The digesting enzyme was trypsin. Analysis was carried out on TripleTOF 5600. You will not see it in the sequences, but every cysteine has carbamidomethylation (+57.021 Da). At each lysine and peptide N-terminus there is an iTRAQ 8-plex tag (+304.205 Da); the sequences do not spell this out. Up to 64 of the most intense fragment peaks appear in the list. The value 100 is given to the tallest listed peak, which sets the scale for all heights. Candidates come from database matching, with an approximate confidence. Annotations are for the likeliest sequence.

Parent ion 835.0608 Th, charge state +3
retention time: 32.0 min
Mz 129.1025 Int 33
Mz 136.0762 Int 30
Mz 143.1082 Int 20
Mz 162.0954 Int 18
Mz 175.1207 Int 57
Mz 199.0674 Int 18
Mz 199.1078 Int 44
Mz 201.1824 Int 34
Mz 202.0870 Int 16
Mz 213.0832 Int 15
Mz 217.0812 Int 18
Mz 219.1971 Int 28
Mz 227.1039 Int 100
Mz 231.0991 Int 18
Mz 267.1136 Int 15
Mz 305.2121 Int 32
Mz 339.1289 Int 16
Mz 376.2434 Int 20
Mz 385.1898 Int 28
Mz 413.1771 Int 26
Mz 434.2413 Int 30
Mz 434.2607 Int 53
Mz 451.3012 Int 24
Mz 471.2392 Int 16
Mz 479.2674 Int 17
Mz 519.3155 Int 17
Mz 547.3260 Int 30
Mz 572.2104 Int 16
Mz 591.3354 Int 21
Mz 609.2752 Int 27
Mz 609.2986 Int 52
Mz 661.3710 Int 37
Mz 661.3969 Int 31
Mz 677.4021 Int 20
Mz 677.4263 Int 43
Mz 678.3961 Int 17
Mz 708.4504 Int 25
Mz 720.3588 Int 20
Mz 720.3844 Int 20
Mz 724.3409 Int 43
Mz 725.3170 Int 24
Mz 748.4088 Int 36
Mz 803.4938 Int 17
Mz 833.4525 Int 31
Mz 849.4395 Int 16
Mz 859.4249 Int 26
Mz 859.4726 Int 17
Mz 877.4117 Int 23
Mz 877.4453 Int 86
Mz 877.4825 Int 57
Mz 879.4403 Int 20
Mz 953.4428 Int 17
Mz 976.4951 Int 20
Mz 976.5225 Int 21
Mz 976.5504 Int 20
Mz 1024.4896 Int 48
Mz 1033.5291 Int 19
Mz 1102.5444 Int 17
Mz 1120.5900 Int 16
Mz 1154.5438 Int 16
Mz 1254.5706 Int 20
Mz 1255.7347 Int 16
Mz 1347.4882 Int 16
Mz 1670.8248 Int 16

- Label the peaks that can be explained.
  175.1207 → y(1)
305.2121 → intact tag
434.2607 → b(1)
609.2986 → y(5)
661.3710 → b(3)
748.4088 → b(4)
877.4453 → b(5)
976.5225 → b(6)
1024.4896 → y(9)
1033.5291 → b(7)
1120.5900 → b(8)
1254.5706 → y(11)

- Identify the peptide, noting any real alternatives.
  ELNSEVGSETESNVDSEFAR
Est. probability: 99%

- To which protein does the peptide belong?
  ZZ-type domain-containing protein (DTNA, A0ABI7XIL1), residues 661 to 680.